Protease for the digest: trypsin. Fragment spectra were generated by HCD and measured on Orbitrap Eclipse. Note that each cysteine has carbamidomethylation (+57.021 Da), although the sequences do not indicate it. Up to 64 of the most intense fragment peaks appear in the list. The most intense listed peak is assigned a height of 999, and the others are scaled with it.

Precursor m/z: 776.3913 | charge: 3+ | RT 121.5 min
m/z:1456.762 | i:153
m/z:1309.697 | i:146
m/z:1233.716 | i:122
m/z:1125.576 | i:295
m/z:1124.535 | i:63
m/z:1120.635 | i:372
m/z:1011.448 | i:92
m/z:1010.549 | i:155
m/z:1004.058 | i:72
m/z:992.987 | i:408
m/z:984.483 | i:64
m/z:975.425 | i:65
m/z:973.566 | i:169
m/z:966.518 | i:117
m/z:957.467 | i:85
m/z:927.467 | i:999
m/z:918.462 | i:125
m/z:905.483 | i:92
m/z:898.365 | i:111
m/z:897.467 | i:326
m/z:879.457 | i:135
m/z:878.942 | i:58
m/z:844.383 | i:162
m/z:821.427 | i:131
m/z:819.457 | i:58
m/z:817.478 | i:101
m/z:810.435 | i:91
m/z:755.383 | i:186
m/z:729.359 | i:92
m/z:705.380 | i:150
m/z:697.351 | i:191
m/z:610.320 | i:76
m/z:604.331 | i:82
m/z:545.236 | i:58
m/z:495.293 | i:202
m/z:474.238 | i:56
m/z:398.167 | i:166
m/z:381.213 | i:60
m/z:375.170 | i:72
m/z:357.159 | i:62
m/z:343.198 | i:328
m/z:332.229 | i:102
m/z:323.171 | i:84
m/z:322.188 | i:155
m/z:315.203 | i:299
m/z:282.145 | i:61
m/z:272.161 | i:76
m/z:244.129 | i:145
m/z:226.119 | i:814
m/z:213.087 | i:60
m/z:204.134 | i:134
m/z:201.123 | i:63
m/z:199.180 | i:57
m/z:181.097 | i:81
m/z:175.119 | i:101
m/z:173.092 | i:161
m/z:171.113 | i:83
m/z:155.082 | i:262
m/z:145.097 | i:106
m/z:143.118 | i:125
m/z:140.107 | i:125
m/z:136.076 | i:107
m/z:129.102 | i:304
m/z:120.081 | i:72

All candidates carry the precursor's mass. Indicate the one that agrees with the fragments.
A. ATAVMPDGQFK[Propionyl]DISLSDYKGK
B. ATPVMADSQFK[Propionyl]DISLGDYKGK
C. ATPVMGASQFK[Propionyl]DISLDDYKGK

The answer is ATAVMPDGQFK[Propionyl]DISLSDYKGK, option A. b and y ions with a match: 19 for A, 7 for B and 5 for C.

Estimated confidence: 90%
Assignments:
  204.134 y2
  332.229 y3
  495.293 y4
  610.320 y5
  697.351 y6
  810.435 y7
  897.467 y8
  1010.549 y9
  1125.576 y10
  1309.697 y11
  1456.762 y12
  821.427 y14++
  878.942 y15++
  927.467 y16++
  992.987 y17++
  173.092 b2
  244.129 b3
  343.198 b4
  474.238 b5
  129.102 y1-H2O
  315.203 y3-NH3
  879.457 y8-H2O
  918.462 y16-H2O++
  984.483 y17-NH3++
  155.082 b2-H2O
  226.119 b3-H2O
  145.097 a2
  143.118 int AV-CO
  171.113 int AV
  201.123 int IS
  213.087 int PD
  272.161 int TAV
  398.167 int PDGQ
  545.236 int PDGQF
  729.359 int PDGQFK[Propionyl]
  120.081 imm(F)
  136.076 imm(Y)